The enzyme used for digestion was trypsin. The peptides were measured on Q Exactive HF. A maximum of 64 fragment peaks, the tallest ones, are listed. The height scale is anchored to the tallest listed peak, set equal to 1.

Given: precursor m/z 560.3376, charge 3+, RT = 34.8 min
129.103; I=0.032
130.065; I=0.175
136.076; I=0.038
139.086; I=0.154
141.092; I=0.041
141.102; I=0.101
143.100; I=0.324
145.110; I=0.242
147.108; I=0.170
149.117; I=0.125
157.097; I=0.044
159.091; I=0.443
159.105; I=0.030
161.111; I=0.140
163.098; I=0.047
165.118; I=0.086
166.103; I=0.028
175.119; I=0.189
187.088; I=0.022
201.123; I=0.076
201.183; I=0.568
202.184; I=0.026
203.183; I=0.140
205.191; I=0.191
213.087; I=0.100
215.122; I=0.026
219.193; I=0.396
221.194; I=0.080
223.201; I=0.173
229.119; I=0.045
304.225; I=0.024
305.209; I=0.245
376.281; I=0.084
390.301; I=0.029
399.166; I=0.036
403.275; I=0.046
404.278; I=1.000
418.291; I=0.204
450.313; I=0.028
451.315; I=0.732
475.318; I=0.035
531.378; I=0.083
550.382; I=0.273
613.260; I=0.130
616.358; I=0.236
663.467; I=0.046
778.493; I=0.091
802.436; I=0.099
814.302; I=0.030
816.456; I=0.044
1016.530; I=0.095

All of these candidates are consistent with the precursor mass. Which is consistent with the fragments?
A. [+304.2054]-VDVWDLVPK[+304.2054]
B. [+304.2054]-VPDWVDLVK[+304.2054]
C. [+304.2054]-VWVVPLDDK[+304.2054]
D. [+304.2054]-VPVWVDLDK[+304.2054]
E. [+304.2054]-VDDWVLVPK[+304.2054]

B, that is, [+304.2054]-VPDWVDLVK[+304.2054]. Count of matched b and y ions: 2 for A, 8 for B, 2 for C, 2 for D and 2 for E.

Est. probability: 99%
Assignments: 159.091 [immonium W], 305.209 [whole tag], 376.281 [a_1], 399.166 [PDW internal], 404.278 [b_1], 451.315 [y_1], 550.382 [y_2], 613.260 [PDWVD internal], 616.358 [b_3], 663.467 [y_3], 778.493 [y_4], 802.436 [b_4], 1016.530 [b_6]